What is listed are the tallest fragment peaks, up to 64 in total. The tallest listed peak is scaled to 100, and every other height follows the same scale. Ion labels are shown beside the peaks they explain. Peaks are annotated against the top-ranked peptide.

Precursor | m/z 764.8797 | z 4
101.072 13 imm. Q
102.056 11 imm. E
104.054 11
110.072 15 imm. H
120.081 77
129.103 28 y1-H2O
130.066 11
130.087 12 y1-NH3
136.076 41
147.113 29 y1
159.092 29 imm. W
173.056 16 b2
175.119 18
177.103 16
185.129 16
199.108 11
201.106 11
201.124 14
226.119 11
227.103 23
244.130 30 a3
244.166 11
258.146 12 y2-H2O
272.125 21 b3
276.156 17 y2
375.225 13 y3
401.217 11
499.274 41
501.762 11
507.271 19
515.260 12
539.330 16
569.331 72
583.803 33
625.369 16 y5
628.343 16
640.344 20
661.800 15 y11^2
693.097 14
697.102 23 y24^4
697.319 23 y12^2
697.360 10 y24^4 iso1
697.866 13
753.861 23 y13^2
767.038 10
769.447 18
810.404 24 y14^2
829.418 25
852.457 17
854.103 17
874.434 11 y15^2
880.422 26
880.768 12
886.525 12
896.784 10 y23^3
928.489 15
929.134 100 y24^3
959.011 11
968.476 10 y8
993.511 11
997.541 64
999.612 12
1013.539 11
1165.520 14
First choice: N[+0.9840]GVPEALRGEVWQLLAGC[+57.0215]HNNDHLVEK (almost certain, 99%)
Modified residues: deamidation on N1 and carbamidomethylation on C18
Molecular formula: C132H206N40O42S
Calculated monoisotopic mass: 3055.4934 Da
Mass error: -1.2 ppm
Explained intensity: 38%
Cleavages seen: 13 of 26
Source protein: Rab GTPase-activating protein 1 (RABGAP1, Q9Y3P9)
Species: Homo sapiens
Observed mass: 3055.490 Da

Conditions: Sample organism: Homo sapiens. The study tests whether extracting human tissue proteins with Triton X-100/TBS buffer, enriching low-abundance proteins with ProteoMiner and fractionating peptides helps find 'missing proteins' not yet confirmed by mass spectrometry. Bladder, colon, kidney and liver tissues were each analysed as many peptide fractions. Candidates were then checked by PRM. Conditions of this sample: material: bladder tissue; method: LC-MS/MS, Q Exactive HF. Cleavage enzyme: trypsin. Fragmented using HCD.